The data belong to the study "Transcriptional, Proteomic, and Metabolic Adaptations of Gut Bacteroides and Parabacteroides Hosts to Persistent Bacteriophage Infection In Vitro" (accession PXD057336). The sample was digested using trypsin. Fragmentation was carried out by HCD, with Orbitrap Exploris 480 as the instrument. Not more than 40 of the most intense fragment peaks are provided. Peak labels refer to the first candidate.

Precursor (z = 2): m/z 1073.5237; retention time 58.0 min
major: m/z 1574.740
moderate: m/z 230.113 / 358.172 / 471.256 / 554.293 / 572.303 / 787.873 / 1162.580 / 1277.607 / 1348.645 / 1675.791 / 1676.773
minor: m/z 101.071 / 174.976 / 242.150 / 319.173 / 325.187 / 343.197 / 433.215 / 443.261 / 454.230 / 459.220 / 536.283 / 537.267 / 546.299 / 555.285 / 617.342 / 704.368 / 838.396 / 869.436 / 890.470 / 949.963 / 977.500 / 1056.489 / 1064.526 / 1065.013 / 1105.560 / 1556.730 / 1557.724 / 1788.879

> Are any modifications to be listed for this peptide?
Yes, the peptide bears deamidation on N9.

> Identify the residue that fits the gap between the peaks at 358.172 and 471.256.
Gap of 113.084 observed, consistent with residue mass 113.084 for leucine or isoleucine (L/I).

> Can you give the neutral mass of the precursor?
2145.033 Da, the result of (m/z minus 1.00728) times 2.

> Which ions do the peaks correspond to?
{"y3+ +GSR": 319.173, "y4+ +N": 433.215, "y5+ +L": 546.299, "y6+ +A": 617.342, "y7+ +S": 704.368, "y9+ +SV": 890.470, "y10+ +S": 977.500, "y11+ +Q": 1105.560, "y12+ +G": 1162.580, "y13+ +N(deam)": 1277.607, "y14+ +A": 1348.645, "y16+ +PE": 1574.740, "y16++": 787.873, "y17+ +T": 1675.791, "y17++": 838.396, "y18+ +L": 1788.879, "b2+ +TQ": 230.113, "b3+ +Q": 358.172, "b4+ +L": 471.256, "b5+ +T": 572.303, "b8+ +PEA": 869.436, "y16-H2O+": 1556.730, "y16-NH3+": 1557.724, "y19-H2O++": 949.963, "b4-NH3+": 454.230, "b5-H2O+": 554.293, "a4+": 443.261, "prec-H2O++": 1064.526, "prec-NH3++": 1065.013, "internal QL": 242.150, "internal QLT-H2O": 325.187, "internal QLT": 343.197, "Imm-Q": 101.071}

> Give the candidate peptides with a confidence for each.
TQQLTPEAN(deam)GQSSVSALNGSR
Confidence: high

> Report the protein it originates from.
Fibrobacter succinogenes major paralogous domain-containing protein (DWZ95_08185, A0A415NAK1, Bacteroides intestinalis), residues 71 to 91 (not unique: other genes encoding it, 1).